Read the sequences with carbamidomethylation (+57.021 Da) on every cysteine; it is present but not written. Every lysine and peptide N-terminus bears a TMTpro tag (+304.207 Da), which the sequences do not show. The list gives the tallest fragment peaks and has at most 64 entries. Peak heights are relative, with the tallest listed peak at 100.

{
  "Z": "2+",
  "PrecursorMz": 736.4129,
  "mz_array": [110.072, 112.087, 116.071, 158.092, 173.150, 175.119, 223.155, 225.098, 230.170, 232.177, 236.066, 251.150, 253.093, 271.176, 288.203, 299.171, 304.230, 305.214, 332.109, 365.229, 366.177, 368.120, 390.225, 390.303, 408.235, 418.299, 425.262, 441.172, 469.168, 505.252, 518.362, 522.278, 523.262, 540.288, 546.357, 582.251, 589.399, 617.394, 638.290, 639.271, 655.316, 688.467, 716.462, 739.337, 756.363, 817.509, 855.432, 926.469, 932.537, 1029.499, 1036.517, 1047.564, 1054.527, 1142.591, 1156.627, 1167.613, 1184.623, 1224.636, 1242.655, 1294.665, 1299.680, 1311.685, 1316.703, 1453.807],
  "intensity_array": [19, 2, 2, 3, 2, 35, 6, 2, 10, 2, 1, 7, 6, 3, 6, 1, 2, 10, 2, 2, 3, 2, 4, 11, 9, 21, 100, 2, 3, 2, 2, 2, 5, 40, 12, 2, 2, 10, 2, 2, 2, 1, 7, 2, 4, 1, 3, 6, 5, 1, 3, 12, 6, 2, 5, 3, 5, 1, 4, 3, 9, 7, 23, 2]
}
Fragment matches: 110.072: imm H, 112.087: imm R-NH3, 158.092: y(1)-NH3, 175.119: y(1), 223.155: int(HI-CO), 225.098: int(DH-CO), 251.150: int(HI), 253.093: int(DH), 271.176: y(2)-NH3, 288.203: y(2), 299.171: int(QAV), 305.214: whole tag, 332.109: int(TDD), 366.177: int(DHI), 368.120: int(DDH), 390.303: a(1), 408.235: y(3)-NH3, 418.299: b(1), 425.262: y(3), 469.168: int(TDDH), 518.362: a(2), 522.278: y(4)-H2O, 523.262: y(4)-NH3, 540.288: y(4), 546.357: b(2), 589.399: a(3), 617.394: b(3), 638.290: y(5)-NH3, 655.316: y(5), 688.467: a(4), 716.462: b(4), 739.337: y(6)-NH3, 756.363: y(6), 817.509: b(5), 855.432: y(7), 926.469: y(8), 932.537: b(6), 1036.517: y(9)-H2O, 1047.564: b(7), 1054.527: y(9), 1156.627: a(8), 1184.623: b(8)
Candidate peptides:
1. LQAVTDDHIR - near certain
Intensity explained: 82% | Bond coverage: 9 of 9 | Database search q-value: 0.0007 | Protein: Flavin reductase (NADPH) (BLVRB, P30043) | Location: 125-134 | Protein's organism: Homo sapiens | Residues the ladder does not order: none

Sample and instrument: The specimen is from Homo sapiens. Recorded for this sample: strain: HepaRG. The proteins had been digested by trypsin.